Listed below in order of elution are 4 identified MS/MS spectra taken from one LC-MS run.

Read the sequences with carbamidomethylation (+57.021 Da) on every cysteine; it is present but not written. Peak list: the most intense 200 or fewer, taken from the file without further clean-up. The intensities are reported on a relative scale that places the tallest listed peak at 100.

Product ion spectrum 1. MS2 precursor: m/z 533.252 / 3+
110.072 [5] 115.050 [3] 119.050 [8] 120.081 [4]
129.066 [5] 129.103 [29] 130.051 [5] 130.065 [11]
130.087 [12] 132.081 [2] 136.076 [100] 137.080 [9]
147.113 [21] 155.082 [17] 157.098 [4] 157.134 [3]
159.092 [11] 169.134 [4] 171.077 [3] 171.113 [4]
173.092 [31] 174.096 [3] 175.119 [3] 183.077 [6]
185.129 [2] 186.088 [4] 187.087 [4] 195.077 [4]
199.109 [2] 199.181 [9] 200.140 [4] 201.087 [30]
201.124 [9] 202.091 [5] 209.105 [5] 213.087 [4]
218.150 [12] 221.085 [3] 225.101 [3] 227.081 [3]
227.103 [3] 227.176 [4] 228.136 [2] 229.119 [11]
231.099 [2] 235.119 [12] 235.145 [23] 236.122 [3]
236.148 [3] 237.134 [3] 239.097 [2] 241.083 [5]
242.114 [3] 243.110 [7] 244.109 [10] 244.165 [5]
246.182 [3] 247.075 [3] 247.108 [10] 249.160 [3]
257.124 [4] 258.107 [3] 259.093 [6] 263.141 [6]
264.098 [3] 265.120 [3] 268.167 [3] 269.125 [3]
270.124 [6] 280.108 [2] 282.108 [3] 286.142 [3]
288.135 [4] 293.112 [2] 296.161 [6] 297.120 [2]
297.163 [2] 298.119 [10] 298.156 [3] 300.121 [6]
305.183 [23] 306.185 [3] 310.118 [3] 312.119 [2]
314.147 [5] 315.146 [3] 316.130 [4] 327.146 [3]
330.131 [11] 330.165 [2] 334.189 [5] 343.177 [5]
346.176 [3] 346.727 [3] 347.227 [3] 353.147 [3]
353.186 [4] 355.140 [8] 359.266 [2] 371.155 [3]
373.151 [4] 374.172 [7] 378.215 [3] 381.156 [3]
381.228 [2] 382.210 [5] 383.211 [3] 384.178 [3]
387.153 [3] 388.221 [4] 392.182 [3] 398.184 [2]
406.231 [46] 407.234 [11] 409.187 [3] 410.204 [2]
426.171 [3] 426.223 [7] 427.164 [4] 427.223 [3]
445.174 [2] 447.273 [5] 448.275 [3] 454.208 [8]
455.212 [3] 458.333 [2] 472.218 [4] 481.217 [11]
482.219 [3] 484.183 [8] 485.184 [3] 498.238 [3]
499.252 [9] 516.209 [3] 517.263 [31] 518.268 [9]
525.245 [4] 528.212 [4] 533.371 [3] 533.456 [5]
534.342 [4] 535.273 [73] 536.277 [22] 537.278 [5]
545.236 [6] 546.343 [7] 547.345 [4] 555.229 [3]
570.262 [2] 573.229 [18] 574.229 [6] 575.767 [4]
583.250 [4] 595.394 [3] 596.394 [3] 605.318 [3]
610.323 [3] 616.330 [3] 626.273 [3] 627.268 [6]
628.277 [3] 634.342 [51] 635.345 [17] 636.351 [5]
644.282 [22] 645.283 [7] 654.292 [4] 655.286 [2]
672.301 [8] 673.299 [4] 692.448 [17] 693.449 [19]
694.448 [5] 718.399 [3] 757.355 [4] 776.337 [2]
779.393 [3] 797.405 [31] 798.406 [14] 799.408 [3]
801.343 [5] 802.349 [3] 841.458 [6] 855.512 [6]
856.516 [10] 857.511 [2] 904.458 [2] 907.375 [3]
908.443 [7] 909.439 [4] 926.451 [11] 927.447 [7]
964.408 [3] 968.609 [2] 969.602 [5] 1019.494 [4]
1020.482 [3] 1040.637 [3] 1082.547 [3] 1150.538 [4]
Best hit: AEEWGVQ(+0.98)YVETSAK (almost certain, 99%)
Backbone bonds with an ion: 12 of 13; Taxon: Homo sapiens
Ion assignments:
* 129.10 = y1-H2O+
* 130.09 = y1-NH3+
* 136.08 = immonium Y
* 137.08 = immonium Y iso1
* 147.11 = y1+
* 157.10 = internal GV
* 159.09 = immonium W
* 173.09 = a2+
* 174.10 = a2+ iso1
* 183.08 = b2-H2O+
* 200.14 = y2-H2O+
* 201.09 = b2+
* 201.12 = y2-NH3+
* 202.09 = b2+ iso1
* 213.09 = internal ET-H2O
* 218.15 = y2+
* 229.12 = internal VQ(+0.98)
* 231.10 = internal ET
* 235.15 = internal YV-CO
* 236.15 = internal YV-CO iso1
* 241.08 = internal EE-H2O
* 244.11 = internal WG
* 259.09 = internal EE
* 263.14 = internal YV
* 265.12 = internal Q(+0.98)Y-CO
* 286.14 = internal GVQ(+0.98)
* 288.14 = internal EW-CO
* 293.11 = internal Q(+0.98)Y
* 298.12 = internal EW-H2O
* 305.18 = y3+
* 306.19 = y3+ iso1
* 312.12 = b3-H2O+
* 316.13 = internal EW
* 330.13 = b3+
* 330.17 = internal VET
* 343.18 = internal WGV
* 355.14 = internal EWG-H2O
* 373.15 = internal EWG
* 388.22 = y4-H2O+
* 392.18 = internal VQ(+0.98)Y
* 406.23 = y4+
* 407.23 = y4+ iso1
* 427.16 = internal EEW-H2O
* 445.17 = internal EEW
* 472.22 = internal EWGV
* 516.21 = b4+
* 517.26 = y5-H2O+
* 518.27 = y5-H2O+ iso1
* 535.27 = y5+
* 536.28 = y5+ iso1
* 537.28 = y5+ iso2
* 545.24 = a5+
* 573.23 = b5+
* 574.23 = b5+ iso1
* 616.33 = y6-H2O+
* 634.34 = y6+
* 635.35 = y6+ iso1
* 636.35 = y6+ iso2
* 654.29 = b6-H2O+
* 672.30 = b6+
* 673.30 = b6+ iso1
* 779.39 = y7-H2O+
* 797.41 = y7+
* 798.41 = y7+ iso1
* 799.41 = y7+ iso2
* 801.34 = b7+
* 802.35 = b7+ iso1
* 908.44 = y8-H2O+
* 909.44 = y8-H2O+ iso1
* 926.45 = y8+
* 927.45 = y8+ iso1
* 964.41 = b8+
* 1082.55 = y10+

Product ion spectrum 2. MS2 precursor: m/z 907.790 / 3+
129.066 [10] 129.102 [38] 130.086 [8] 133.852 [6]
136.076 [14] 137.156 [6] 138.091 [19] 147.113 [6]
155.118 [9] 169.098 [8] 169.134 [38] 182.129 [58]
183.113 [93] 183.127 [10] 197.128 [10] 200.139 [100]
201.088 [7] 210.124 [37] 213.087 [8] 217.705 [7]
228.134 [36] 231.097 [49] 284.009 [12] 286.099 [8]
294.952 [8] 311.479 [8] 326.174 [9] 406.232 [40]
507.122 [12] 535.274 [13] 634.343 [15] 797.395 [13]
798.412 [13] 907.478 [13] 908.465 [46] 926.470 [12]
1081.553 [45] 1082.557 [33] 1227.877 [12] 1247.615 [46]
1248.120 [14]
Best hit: QVPVEEARSKAEEWGVQYVETSAK picked at isotope +1 (highly likely, 90%)
Backbone bonds with an ion: 7 of 23; Taxon: Homo sapiens
Ion assignments:
* 129.10 = y1-H2O+
* 130.09 = y1-NH3+
* 136.08 = immonium Y
* 147.11 = y1+
* 200.14 = a2+
* 210.12 = b2-H2O+
* 228.13 = b2+
* 326.17 = internal PVE
* 406.23 = y4+
* 535.27 = y5+
* 634.34 = y6+
* 797.40 = y7+
* 1081.55 = y10+
* 1082.56 = y10+ iso1

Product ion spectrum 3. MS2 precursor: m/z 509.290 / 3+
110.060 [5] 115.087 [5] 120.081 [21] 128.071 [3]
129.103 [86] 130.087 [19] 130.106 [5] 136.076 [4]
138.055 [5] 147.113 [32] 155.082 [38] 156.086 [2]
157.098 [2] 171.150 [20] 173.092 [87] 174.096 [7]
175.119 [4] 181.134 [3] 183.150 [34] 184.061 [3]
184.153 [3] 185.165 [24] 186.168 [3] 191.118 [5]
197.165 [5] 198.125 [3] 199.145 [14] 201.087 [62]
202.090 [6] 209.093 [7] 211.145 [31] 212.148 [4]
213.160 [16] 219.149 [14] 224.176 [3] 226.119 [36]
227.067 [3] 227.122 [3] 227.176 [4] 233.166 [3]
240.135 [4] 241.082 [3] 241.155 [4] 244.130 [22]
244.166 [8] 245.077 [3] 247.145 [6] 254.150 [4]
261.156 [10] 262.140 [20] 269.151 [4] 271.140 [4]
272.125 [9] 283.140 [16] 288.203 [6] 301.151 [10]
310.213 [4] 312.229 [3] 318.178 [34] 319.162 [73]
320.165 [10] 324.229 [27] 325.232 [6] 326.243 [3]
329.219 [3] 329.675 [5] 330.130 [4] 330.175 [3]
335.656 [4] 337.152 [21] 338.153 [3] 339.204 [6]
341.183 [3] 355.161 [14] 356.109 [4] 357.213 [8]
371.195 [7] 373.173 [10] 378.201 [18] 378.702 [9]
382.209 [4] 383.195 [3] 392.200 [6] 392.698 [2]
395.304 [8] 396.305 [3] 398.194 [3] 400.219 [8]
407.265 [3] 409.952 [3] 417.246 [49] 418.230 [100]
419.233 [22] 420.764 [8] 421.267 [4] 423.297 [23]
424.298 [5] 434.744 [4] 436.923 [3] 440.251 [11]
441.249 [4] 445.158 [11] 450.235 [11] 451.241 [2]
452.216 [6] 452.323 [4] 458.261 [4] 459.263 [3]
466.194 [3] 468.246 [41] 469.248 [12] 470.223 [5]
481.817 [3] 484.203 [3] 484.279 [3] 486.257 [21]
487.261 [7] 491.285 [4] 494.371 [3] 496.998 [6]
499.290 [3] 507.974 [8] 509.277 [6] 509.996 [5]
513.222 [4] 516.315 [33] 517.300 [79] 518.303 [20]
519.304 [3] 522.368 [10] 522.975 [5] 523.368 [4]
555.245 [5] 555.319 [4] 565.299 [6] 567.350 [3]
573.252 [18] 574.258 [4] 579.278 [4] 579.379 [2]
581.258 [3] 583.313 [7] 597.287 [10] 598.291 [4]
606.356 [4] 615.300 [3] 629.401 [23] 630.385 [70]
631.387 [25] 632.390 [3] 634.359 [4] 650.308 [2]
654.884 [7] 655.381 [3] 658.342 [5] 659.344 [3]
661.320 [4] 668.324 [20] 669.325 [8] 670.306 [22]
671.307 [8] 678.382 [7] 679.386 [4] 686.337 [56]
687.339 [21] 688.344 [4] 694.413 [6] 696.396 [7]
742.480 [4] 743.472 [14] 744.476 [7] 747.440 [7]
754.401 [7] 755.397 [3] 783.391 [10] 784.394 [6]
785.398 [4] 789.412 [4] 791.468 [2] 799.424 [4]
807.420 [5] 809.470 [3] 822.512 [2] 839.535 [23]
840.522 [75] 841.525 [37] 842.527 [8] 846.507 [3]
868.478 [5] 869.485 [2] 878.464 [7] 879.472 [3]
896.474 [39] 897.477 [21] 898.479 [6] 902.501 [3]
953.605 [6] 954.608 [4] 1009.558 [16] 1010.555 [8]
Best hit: AEEDKIPLLVVGN(+0.98)K (almost certain, 99%)
Backbone bonds with an ion: 12 of 13; Taxon: Homo sapiens
Ion assignments:
* 129.10 = y1-H2O+
* 130.09 = y1-NH3+
* 130.11 = y1-H2O+ iso1
* 147.11 = y1+
* 157.10 = internal VG
* 171.15 = internal VV-CO
* 173.09 = a2+
* 174.10 = a2+ iso1
* 183.15 = internal IP-CO
* 184.15 = internal IP-CO iso1
* 185.17 = internal LV-CO
* 186.17 = internal LV-CO iso1
* 199.15 = internal VV
* 201.09 = b2+
* 202.09 = b2+ iso1
* 211.15 = internal IP
* 212.15 = internal IP iso1
* 213.16 = internal LV
* 227.07 = internal ED-H2O
* 227.18 = internal LL
* 244.13 = y2-H2O+
* 245.08 = internal ED
* 262.14 = y2+
* 272.13 = internal VGN(+0.98)
* 301.15 = y3-H2O+
* 312.23 = internal LVV
* 319.16 = y3+
* 320.17 = y3+ iso1
* 324.23 = internal IPL
* 325.23 = internal IPL iso1
* 326.24 = internal LLV
* 330.13 = b3+
* 355.16 = internal EDK-H2O
* 357.21 = internal DKI
* 371.20 = internal VVGN(+0.98)
* 373.17 = internal EDK
* 383.20 = b7-H2O++
* 392.20 = b7++
* 392.70 = b7++ iso1
* 400.22 = y4-H2O+
* 418.23 = y4+
* 419.23 = y4+ iso1
* 420.76 = y8++
* 421.27 = y8++ iso1
* 423.30 = internal PLLV
* 424.30 = internal PLLV iso1
* 445.16 = b4+
* 452.32 = internal KIPL
* 486.26 = internal EDKI
* 487.26 = internal EDKI iso1
* 517.30 = y5+
* 518.30 = y5+ iso1
* 519.30 = y5+ iso2
* 522.37 = internal PLLVV
* 523.37 = internal PLLVV iso1
* 555.25 = b5-H2O+
* 573.25 = b5+
* 574.26 = b5+ iso1
* 630.39 = y6+
* 631.39 = y6+ iso1
* 632.39 = y6+ iso2
* 658.34 = a6+
* 659.34 = a6+ iso1
* 668.32 = b6-H2O+
* 669.33 = b6-H2O+ iso1
* 686.34 = b6+
* 687.34 = b6+ iso1
* 688.34 = b6+ iso2
* 743.47 = y7+
* 744.48 = y7+ iso1
* 755.40 = a7+
* 783.39 = b7+
* 784.39 = b7+ iso1
* 785.40 = b7+ iso2
* 840.52 = y8+
* 841.53 = y8+ iso1
* 842.53 = y8+ iso2
* 868.48 = a8+
* 869.49 = a8+ iso1
* 878.46 = b8-H2O+
* 879.47 = b8-H2O+ iso1
* 896.47 = b8+
* 897.48 = b8+ iso1
* 898.48 = b8+ iso2
* 953.61 = y9+
* 954.61 = y9+ iso1
* 1009.56 = b9+
* 1010.56 = b9+ iso1

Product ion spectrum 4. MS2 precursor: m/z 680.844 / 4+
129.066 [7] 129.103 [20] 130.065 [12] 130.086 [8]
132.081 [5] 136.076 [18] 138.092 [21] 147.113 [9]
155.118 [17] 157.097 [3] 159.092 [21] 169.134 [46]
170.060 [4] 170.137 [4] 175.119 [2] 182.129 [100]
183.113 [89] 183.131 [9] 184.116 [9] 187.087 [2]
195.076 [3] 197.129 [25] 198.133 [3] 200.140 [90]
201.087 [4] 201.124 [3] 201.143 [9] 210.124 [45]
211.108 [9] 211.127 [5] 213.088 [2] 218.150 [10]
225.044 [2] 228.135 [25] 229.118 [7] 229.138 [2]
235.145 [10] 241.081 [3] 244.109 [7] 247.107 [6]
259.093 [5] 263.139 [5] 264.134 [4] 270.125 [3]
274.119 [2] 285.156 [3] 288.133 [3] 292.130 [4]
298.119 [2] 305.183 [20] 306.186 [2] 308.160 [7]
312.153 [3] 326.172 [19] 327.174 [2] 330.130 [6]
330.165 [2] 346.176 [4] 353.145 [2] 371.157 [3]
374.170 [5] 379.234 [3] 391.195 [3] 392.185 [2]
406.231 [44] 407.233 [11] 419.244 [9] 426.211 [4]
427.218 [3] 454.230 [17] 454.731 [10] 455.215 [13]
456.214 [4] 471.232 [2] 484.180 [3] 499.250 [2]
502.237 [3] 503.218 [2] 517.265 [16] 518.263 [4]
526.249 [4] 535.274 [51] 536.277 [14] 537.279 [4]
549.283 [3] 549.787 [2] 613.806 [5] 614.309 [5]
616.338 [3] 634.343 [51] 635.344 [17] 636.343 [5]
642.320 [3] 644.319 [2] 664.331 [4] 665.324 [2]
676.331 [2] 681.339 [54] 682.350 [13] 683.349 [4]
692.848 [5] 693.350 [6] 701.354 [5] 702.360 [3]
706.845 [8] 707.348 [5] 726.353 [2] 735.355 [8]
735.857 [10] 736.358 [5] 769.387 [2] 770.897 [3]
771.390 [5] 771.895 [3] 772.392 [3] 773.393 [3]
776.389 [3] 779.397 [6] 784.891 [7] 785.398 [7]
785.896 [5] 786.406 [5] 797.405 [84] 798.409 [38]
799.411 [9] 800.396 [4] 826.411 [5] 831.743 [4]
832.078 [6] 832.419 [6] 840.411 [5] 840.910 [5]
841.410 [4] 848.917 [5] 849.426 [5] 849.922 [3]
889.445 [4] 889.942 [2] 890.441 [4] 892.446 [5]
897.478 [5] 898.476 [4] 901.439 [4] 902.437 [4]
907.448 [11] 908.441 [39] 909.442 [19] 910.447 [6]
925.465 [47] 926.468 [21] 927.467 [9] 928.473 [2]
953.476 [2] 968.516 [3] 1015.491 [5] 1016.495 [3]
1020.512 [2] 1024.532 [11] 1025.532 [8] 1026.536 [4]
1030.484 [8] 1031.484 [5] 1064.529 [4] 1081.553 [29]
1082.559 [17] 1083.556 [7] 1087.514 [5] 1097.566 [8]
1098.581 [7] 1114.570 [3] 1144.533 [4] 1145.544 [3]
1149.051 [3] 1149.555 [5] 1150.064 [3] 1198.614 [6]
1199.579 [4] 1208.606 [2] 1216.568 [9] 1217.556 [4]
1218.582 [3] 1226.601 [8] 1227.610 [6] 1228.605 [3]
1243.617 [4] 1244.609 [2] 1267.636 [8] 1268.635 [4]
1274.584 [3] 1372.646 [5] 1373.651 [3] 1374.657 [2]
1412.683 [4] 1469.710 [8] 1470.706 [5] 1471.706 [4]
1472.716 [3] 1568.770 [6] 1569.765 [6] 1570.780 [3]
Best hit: QVPVEEARSKAEEWGVQYVETSAK (almost certain, 99%)
Backbone bonds with an ion: 13 of 23; Taxon: Homo sapiens
Ion assignments:
* 129.10 = y1-H2O+
* 130.09 = y1-NH3+
* 136.08 = immonium Y
* 147.11 = y1+
* 157.10 = internal GV
* 159.09 = immonium W
* 169.13 = internal VP-CO
* 170.14 = internal VP-CO iso1
* 197.13 = internal VP
* 198.13 = internal VP iso1
* 200.14 = a2+
* 201.09 = internal EA
* 201.12 = y2-NH3+
* 201.14 = a2+ iso1
* 210.12 = b2-H2O+
* 211.11 = b2-NH3+
* 211.13 = b2-H2O+ iso1
* 218.15 = y2+
* 228.14 = b2+
* 229.12 = internal VE
* 229.14 = b2+ iso1
* 235.15 = internal YV-CO
* 241.08 = internal EE-H2O
* 244.11 = internal WG
* 259.09 = internal EE
* 263.14 = internal YV
* 264.13 = internal QY-CO
* 285.16 = internal GVQ
* 292.13 = internal QY
* 305.18 = y3+
* 306.19 = y3+ iso1
* 308.16 = b3-NH3+
* 312.15 = internal VET-H2O
* 326.17 = internal PVE
* 327.17 = internal PVE iso1
* 330.13 = internal EEA
* 330.17 = internal VET
* 374.17 = internal YVE-H2O
* 392.19 = internal YVE
* 406.23 = y4+
* 407.23 = y4+ iso1
* 454.23 = y8-H2O++
* 454.73 = y8-H2O++ iso1
* 455.22 = internal PVEE
* 517.27 = y5-H2O+
* 526.25 = internal PVEEA
* 535.27 = y5+
* 536.28 = y5+ iso1
* 537.28 = y5+ iso2
* 634.34 = y6+
* 635.34 = y6+ iso1
* 636.34 = y6+ iso2
* 664.33 = b6-H2O+
* 682.35 = internal PVEEAR
* 683.35 = internal PVEEAR iso1
* 779.40 = y7-H2O+
* 797.41 = y7+
* 798.41 = y7+ iso1
* 799.41 = y7+ iso2
* 831.74 = y22+++
* 832.08 = y22+++ iso1
* 832.42 = y22+++ iso2
* 840.41 = b15-NH3++
* 840.91 = b15-NH3++ iso1
* 841.41 = b15-NH3++ iso2
* 848.92 = b15++
* 849.43 = b15++ iso1
* 849.92 = b15++ iso2
* 889.45 = b16-H2O++
* 889.94 = b16-H2O++ iso1
* 892.45 = b8-NH3+
* 907.45 = y8-H2O+
* 908.44 = y8-NH3+
* 909.44 = y8-NH3+ iso1
* 910.45 = y8-NH3+ iso2
* 925.47 = y8+
* 926.47 = y8+ iso1
* 927.47 = y8+ iso2
* 928.47 = y8+ iso3
* 953.48 = b17-H2O++
* 1024.53 = y9+
* 1025.53 = y9+ iso1
* 1026.54 = y9+ iso2
* 1064.53 = y10-NH3+
* 1081.55 = y10+
* 1082.56 = y10+ iso1
* 1083.56 = y10+ iso2
* 1149.05 = y20++
* 1149.56 = y20++ iso1
* 1150.06 = y20++ iso2
* 1208.61 = b21++
* 1267.64 = y11+
* 1268.64 = y11+ iso1

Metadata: Organism(s): Homo sapiens. Digestion protease: trypsin. Which fragmentation method? HCD.